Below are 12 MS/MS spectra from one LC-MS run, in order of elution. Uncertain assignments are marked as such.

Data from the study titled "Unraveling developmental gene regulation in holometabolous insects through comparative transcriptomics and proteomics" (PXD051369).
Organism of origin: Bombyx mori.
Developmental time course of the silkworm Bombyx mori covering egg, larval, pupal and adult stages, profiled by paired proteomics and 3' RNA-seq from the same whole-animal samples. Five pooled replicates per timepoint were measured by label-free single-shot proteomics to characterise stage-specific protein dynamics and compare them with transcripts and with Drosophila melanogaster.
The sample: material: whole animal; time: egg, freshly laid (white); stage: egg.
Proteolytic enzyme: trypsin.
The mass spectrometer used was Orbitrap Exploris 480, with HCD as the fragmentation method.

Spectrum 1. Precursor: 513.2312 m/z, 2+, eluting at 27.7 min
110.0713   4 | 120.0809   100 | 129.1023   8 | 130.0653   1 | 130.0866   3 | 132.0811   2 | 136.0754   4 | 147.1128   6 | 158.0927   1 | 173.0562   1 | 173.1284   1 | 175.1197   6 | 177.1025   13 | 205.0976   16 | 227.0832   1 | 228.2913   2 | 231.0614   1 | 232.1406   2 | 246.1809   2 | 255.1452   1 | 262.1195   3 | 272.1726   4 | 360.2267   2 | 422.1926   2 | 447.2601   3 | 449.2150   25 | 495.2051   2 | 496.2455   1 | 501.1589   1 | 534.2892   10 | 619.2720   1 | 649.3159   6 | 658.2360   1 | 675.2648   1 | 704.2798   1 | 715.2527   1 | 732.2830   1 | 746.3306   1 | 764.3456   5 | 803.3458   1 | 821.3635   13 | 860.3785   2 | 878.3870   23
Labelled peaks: 147.1128 (y1), 246.1809 (y2), 360.2267 (y3), 447.2601 (y4), 534.2892 (y5), 649.3159 (y6), 764.3456 (y7), 821.3635 (y8), 878.3870 (y9), 205.0976 (b2), 262.1195 (b3), 129.1023 (y1-H2O), 130.0866 (y1-NH3), 746.3306 (y7-H2O), 803.3458 (y8-H2O), 860.3785 (y9-H2O), 177.1025 (a2), 173.0562 (int GN[+0.9840]), 231.0614 (int N[+0.9840]D), 120.0809 (immonium F)
Match: FGGN[+0.9840]DSSNVK, 99%

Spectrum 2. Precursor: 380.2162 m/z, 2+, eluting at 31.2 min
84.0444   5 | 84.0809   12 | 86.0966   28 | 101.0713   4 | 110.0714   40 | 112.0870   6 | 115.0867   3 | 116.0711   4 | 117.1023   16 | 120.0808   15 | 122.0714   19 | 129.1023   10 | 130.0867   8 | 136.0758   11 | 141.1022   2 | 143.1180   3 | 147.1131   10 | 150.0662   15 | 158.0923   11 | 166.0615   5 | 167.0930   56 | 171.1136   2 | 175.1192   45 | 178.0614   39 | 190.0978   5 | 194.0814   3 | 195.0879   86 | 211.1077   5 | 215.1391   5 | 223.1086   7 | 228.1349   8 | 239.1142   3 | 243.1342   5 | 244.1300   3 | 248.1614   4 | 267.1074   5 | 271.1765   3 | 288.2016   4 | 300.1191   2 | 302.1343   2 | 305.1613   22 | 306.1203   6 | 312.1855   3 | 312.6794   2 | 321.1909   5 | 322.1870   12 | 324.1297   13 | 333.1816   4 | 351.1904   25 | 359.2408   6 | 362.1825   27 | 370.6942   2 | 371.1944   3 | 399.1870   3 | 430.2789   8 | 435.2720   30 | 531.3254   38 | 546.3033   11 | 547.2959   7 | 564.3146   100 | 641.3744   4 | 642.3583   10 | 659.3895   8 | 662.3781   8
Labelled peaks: 147.1131 (y1), 248.1614 (y2), 662.3781 (y6), 300.1191 (b3), 399.1870 (b4), 129.1023 (y1-H2O), 130.0867 (y1-NH3), 371.1944 (a4), 84.0809 (immonium K-NH3), 86.0966 (immonium L/I)
Match: PSDVLTK, 60% or something else, 40%

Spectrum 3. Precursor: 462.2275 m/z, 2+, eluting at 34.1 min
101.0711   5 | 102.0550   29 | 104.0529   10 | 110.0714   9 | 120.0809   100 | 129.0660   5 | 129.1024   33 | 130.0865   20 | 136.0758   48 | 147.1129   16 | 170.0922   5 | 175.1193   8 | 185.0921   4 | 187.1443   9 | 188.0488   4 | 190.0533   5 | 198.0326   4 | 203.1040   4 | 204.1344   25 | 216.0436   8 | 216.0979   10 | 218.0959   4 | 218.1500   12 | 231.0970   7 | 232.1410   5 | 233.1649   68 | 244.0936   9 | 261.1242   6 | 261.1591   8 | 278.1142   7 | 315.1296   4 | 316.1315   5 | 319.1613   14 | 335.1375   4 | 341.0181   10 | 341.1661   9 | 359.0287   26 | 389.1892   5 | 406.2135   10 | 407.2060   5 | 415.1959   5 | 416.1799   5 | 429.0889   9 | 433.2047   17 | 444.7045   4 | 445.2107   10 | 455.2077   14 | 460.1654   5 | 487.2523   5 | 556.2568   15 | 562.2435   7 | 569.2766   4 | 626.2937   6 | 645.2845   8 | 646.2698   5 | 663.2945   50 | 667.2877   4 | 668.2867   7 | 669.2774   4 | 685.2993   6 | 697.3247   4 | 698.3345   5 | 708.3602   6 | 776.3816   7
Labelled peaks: 147.1129 (y1), 204.1344 (y2), 319.1613 (y3), 433.2047 (y4), 562.2435 (y5), 663.2945 (y6), 776.3816 (y7), 261.1591 (b2), 129.1024 (y1-H2O), 130.0865 (y1-NH3), 415.1959 (y4-H2O), 416.1799 (y4-NH3), 645.2845 (y6-H2O), 646.2698 (y6-NH3), 233.1649 (a2), 203.1040 (int TE-CO), 216.0979 (int EN-CO), 231.0970 (int TE), 244.0936 (int EN), 460.1654 (int TENN[+0.9840]), 102.0550 (immonium E), 120.0809 (immonium F)
Match: FITENN[+0.9840]GK, 99%

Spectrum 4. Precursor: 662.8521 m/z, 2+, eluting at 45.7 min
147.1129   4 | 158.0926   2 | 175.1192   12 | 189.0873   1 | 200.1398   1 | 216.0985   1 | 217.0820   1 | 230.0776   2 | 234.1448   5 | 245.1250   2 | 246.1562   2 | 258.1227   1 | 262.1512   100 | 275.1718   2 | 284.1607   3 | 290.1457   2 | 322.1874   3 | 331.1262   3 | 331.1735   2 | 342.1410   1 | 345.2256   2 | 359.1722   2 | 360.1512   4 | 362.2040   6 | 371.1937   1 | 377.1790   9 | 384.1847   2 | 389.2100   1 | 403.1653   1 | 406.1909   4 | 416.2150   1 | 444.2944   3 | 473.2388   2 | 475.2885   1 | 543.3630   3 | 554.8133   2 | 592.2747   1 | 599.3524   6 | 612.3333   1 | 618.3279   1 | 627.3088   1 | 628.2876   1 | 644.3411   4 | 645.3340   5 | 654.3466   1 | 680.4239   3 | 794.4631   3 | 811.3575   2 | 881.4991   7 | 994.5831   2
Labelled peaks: 175.1192 (y1), 246.1562 (y2), 345.2256 (y3), 444.2944 (y4), 543.3630 (y5), 680.4239 (y6), 794.4631 (y7), 881.4991 (y8), 994.5831 (y9), 554.8133 (y10++), 612.3333 (y11++), 217.0820 (b2), 331.1262 (b3), 158.0926 (y1-NH3), 189.0873 (a2), 654.3466 (precursor-NH3++)
Match: TN[+0.9840]NLSNHVVVAR, 90% or TNN[+0.9840]LSNHVVVAR, 5%

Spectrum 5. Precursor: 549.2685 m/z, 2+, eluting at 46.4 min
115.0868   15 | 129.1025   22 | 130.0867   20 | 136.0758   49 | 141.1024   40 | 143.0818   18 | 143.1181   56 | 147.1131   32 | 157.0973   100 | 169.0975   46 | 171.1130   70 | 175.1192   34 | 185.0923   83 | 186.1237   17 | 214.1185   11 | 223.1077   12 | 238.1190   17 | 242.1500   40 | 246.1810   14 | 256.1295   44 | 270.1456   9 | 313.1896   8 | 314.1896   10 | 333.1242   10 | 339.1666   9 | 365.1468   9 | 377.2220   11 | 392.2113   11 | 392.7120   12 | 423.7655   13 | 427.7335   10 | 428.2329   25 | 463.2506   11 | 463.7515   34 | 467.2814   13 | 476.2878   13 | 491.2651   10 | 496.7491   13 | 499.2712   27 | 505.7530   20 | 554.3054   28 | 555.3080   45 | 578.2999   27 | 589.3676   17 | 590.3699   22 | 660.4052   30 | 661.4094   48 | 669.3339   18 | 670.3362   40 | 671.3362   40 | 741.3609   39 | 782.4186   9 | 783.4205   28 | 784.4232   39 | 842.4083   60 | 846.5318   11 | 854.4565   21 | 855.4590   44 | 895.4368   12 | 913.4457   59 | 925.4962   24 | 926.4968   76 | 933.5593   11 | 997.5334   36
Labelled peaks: 147.1131 (y1), 246.1810 (y2), 377.2220 (y3), 491.2651 (y4), 578.2999 (y5), 741.3609 (y6), 842.4083 (y7), 913.4457 (y8), 505.7530 (y9++), 185.0923 (b2), 256.1295 (b3), 129.1025 (y1-H2O), 130.0867 (y1-NH3), 895.4368 (y8-H2O), 496.7491 (y9-H2O++), 238.1190 (b3-H2O), 339.1666 (b4-H2O), 157.0973 (a2), 270.1456 (int PAT), 333.1242 (int SNM), 365.1468 (int YSN), 136.0758 (immonium Y)
Match: SPATYSNMVK, 99%

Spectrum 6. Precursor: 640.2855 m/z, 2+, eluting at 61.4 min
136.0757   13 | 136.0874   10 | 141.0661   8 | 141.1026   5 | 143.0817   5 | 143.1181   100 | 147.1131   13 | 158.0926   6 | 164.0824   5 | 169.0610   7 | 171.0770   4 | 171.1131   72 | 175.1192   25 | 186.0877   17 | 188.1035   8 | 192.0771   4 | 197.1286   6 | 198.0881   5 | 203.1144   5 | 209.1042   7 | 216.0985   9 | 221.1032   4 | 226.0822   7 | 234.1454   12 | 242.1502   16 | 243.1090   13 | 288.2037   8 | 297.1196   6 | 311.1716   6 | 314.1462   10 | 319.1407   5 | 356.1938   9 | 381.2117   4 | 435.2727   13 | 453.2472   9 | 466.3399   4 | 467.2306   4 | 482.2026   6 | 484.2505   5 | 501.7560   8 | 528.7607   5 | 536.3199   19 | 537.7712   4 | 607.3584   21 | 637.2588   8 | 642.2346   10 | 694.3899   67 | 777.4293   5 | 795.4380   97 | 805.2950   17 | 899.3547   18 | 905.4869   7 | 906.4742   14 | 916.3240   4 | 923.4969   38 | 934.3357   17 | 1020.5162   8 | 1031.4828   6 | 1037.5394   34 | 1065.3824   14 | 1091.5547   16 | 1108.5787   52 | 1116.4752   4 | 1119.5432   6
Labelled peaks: 147.1131 (y1), 234.1454 (y2), 381.2117 (y3), 164.0824 (b1), 221.1032 (b2), 637.2588 (b6), 899.3547 (b8), 136.0874 (a1)
Match: [+26.0157]-HGTGEEFDFSK, 40% or something else, 60%

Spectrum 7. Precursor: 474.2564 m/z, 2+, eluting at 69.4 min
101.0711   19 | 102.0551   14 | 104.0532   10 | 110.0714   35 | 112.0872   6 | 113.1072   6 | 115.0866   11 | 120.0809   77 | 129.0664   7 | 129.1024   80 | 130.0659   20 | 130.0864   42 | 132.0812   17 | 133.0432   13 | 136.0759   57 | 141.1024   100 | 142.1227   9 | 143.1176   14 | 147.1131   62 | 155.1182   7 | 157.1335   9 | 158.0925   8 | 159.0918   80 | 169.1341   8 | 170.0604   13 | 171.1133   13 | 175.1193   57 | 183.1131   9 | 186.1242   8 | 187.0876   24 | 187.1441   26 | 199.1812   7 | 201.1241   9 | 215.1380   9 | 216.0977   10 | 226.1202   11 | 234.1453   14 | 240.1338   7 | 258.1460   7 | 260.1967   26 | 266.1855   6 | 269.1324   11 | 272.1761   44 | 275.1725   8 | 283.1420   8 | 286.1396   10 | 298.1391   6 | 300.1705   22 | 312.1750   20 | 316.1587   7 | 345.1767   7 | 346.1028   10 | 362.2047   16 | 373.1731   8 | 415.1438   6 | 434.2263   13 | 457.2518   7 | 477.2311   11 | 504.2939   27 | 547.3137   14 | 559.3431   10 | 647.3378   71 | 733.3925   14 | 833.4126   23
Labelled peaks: 147.1131 (y1), 275.1725 (y2), 362.2047 (y3), 477.2311 (y4), 647.3378 (y6), 833.4126 (y7), 300.1705 (b2), 129.1024 (y1-H2O), 130.0864 (y1-NH3), 258.1460 (y2-NH3), 345.1767 (y3-NH3), 272.1761 (a2), 286.1396 (int GLD), 373.1731 (int GLDS), 101.0711 (immonium Q), 159.0918 (immonium W)
Match: LWGLDSQK selected as M+1, 99%

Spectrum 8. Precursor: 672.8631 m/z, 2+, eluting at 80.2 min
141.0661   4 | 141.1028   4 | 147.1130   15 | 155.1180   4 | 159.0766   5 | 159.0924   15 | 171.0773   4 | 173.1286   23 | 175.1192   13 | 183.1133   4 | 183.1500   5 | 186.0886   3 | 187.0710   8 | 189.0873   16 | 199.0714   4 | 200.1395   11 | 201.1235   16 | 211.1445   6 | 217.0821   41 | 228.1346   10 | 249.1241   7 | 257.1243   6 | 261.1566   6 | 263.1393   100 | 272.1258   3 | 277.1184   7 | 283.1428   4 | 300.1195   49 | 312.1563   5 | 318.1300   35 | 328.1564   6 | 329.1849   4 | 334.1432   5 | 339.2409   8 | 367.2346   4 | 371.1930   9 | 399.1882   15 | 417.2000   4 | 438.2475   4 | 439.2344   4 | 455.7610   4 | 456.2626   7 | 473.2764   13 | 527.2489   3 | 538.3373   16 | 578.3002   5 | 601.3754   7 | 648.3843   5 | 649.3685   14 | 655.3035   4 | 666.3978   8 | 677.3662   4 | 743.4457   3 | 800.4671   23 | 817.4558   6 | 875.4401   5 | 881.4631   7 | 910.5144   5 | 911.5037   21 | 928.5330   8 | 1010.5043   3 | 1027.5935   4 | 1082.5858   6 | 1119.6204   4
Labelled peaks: 263.1393 (y2), 473.2764 (y4), 601.3754 (y5), 743.4457 (y7), 800.4671 (y8), 928.5330 (y9), 1027.5935 (y10), 217.0821 (b2), 318.1300 (b3), 417.2000 (b4), 1082.5858 (b11), 911.5037 (y9-NH3), 199.0714 (b2-H2O), 300.1195 (b3-H2O), 399.1882 (b4-H2O), 527.2489 (b5-H2O), 655.3035 (b7-H2O), 189.0873 (a2), 173.1286 (int TV-CO), 183.1133 (int TV-H2O), 183.1500 (int PL-CO), 186.0886 (int QG), 200.1395 (int AK), 201.1235 (int TV), 211.1445 (int PL), 228.1346 (int VQ), 257.1243 (int QGA), 329.1849 (int TVQ), 339.2409 (int KPL)
Match: SETVQGAAKPLPF, 99%

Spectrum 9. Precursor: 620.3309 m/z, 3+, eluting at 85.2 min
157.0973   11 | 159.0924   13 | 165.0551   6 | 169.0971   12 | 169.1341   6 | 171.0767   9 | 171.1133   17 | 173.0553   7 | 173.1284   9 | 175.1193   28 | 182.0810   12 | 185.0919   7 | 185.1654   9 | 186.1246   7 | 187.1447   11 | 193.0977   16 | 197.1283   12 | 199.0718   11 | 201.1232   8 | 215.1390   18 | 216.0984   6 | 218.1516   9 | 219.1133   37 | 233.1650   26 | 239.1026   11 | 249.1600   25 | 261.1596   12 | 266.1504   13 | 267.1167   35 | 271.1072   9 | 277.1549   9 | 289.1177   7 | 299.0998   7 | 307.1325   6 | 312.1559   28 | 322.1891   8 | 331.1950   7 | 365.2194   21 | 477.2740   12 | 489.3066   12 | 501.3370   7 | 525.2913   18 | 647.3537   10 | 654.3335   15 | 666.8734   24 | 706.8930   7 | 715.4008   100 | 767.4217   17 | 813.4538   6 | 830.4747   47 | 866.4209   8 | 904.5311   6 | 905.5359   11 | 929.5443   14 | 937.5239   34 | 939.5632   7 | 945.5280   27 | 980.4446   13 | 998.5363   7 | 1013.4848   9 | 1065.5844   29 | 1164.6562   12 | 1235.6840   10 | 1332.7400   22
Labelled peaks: 175.1193 (y1), 525.2913 (y4), 654.3335 (y5), 767.4217 (y6), 937.5239 (y8), 1065.5844 (y9), 1164.6562 (y10), 1235.6840 (y11), 1332.7400 (y12), 666.8734 (y12++), 715.4008 (y13++), 171.1133 (b2), 706.8930 (y13-NH3++), 266.1504 (int PPA), 365.2194 (int PPAV)
Match: LGN[+0.9840]GSPPAVQGLLEHNVR, 95%

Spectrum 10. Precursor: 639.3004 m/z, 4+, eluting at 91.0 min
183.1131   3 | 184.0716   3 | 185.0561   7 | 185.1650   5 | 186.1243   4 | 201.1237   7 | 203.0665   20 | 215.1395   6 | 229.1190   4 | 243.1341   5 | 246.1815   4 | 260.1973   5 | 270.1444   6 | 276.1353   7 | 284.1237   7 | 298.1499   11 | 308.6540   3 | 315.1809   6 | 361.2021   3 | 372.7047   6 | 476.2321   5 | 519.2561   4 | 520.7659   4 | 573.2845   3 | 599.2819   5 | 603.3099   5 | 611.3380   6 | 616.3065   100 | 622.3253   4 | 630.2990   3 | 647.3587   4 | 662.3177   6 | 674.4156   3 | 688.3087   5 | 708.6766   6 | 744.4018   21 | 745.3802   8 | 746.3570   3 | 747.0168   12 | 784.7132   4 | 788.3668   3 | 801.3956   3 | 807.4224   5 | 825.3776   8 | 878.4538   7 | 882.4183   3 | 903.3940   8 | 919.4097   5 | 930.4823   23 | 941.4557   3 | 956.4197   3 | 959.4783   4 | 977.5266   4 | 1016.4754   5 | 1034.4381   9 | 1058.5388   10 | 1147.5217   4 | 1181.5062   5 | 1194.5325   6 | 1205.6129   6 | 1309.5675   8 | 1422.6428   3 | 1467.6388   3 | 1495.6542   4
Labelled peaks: 519.2561 (y4), 616.3065 (y5), 308.6540 (y5++), 744.4018 (y6), 372.7047 (y6++), 930.4823 (y7), 1058.5388 (y8), 1205.6129 (y9), 603.3099 (y9++), 747.0168 (y18+++), 784.7132 (y19+++), 203.0665 (b2), 599.2819 (y5-NH3), 520.7659 (y8-H2O++), 825.3776 (y13-H2O++), 185.0561 (b2-H2O), 183.1131 (int SL-H2O), 201.1237 (int SL), 276.1353 (int FQ), 315.1809 (int WK), 361.2021 (int GFR)
Match: DSLNGFRPDS[+27.9949]TMFQWKPSQER, 20% or DSLNGFRPDST[+27.9949]MFQWKPSQER, 15% or something else, 65%

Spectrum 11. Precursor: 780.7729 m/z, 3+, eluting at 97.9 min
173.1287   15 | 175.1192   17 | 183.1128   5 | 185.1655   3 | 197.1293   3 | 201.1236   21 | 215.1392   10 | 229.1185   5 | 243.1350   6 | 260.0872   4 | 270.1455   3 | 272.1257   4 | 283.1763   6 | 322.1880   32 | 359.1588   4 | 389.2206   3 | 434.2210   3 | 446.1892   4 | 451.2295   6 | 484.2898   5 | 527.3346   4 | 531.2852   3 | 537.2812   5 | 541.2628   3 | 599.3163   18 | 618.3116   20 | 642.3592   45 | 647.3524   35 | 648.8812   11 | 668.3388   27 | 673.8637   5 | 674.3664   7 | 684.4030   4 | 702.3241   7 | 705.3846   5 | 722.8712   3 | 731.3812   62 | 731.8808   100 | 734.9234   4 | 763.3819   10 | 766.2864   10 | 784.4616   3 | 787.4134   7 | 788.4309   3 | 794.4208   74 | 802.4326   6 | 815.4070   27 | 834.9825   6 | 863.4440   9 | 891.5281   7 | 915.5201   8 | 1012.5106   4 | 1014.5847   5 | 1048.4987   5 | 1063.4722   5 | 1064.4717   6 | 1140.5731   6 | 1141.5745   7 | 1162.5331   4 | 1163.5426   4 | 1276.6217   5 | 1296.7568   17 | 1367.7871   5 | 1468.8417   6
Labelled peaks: 434.2210 (y4), 618.3116 (y6), 802.4326 (y8), 915.5201 (y9), 1014.5847 (y10), 1296.7568 (y12), 648.8812 (y12++), 1367.7871 (y13), 684.4030 (y13++), 1468.8417 (y14), 734.9234 (y14++), 784.4616 (y15++), 834.9825 (y16++), 891.5281 (y17++), 201.1236 (b2), 183.1128 (b2-H2O), 270.1455 (b3-H2O), 541.2628 (b6-H2O), 173.1287 (a2), 260.0872 (int SDG), 272.1257 (int DGV), 359.1588 (int SDGV)
Match: LSSDGVLTVTAPK[+57.0215]VLALPSTGEK, 75% or something else, 25%

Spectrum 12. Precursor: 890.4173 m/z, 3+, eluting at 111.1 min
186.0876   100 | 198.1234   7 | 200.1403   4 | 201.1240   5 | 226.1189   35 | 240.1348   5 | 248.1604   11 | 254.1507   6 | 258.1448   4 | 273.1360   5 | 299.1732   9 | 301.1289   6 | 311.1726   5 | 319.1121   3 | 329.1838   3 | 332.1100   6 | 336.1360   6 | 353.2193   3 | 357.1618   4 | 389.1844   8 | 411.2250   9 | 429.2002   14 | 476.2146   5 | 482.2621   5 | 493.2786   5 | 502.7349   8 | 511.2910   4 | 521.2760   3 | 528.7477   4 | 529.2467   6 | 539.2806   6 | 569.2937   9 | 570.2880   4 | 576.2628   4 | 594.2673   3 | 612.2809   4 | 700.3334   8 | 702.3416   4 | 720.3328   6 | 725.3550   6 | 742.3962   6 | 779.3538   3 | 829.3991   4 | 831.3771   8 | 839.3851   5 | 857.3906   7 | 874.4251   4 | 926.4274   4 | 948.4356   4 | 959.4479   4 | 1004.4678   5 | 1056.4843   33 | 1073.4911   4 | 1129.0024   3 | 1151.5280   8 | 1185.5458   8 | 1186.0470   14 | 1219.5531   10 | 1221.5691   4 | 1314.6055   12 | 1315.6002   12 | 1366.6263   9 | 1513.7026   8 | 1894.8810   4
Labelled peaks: 248.1604 (y2), 411.2250 (y3), 482.2621 (y4), 569.2937 (y5), 700.3334 (y6), 831.3771 (y7), 959.4479 (y8), 1056.4843 (y9), 528.7477 (y9++), 1219.5531 (y10), 1366.6263 (y11), 1513.7026 (y12), 1894.8810 (y15), 1185.5458 (y19++), 186.0876 (b2), 299.1732 (b3), 725.3550 (b12++), 198.1234 (int PQ-CO), 226.1189 (int PQ), 357.1618 (int PQM), 389.1844 (int PQY), 476.2146 (int PQYS), 720.3328 (int PQYSPF), 839.3851 (int PFHFFY), 529.2467 (y9++ isotope), 1186.0470 (y19++ isotope)
Match: ANIPQYSPFHFFYPQMMSAYTK selected as M+1, 99%